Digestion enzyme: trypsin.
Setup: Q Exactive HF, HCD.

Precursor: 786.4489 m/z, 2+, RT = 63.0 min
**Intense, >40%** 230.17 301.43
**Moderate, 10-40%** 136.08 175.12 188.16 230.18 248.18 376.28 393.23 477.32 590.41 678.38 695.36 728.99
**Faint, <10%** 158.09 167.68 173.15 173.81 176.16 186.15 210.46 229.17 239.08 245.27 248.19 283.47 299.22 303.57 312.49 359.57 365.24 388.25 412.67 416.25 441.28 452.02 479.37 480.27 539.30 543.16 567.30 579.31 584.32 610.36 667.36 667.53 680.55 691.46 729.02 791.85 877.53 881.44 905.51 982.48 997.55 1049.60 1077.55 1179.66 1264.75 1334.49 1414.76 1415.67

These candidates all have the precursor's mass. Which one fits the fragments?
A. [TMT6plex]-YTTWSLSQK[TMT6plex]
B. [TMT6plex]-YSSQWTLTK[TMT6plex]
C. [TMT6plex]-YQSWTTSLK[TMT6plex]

Answer: B
b and y ion matches: 3 for A, 12 for B and 3 for C.

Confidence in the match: very strong
Assignments: 136.08 = immonium Y; 230.17 = cleaved tag; 365.24 = a1; 376.28 = y1; 393.23 = b1; 477.32 = y2; 480.27 = b2; 539.30 = a3; 567.30 = b3; 590.41 = y3; 667.36 = a4; 691.46 = y4; 695.36 = b4; 877.53 = y5; 881.44 = b5; 982.48 = b6; 1077.55 = b7-H2O; 1179.66 = y8